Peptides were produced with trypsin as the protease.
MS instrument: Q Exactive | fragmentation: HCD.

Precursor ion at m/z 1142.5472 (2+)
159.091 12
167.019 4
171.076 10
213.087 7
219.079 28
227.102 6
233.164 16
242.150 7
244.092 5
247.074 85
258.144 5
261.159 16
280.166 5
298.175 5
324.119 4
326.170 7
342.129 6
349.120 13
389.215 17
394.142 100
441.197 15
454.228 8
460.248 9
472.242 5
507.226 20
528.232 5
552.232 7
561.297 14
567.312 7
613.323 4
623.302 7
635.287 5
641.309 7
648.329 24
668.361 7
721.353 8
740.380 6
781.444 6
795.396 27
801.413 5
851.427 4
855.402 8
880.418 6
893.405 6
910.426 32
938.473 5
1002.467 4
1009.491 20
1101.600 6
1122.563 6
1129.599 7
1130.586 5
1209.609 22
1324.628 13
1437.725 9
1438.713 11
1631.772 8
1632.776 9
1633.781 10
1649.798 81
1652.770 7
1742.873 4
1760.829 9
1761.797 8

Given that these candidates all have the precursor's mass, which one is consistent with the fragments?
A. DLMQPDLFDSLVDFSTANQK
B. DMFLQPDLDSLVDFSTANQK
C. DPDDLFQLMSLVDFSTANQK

B. Match counts for b and y ions: 10 for A, 16 for B and 10 for C.

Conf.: confident
Annotated peaks: 389.22 y3; 460.25 y4; 561.30 y5; 648.33 y6; 795.40 y7; 910.43 y8; 1009.49 y9; 1122.56 y10; 1209.61 y11; 1324.63 y12; 1437.73 y13; 1649.80 y15; 247.07 b2; 394.14 b3; 507.23 b4; 635.29 b5; 258.14 y2-NH3; 893.41 y8-NH3; 1631.77 y15-H2O; 1632.78 y15-NH3; 1760.83 y16-NH3; 880.42 y16-H2O²⁺; 219.08 a2; 213.09 int. PD; 233.16 int. FL-CO; 242.15 int. LQ; 261.16 int. FL; 326.17 int. PDL; 441.20 int. PDLD; 454.23 int. LQPD; 528.23 int. PDLDS; 641.31 int. PDLDSL; 1633.78 y15-NH3 isotope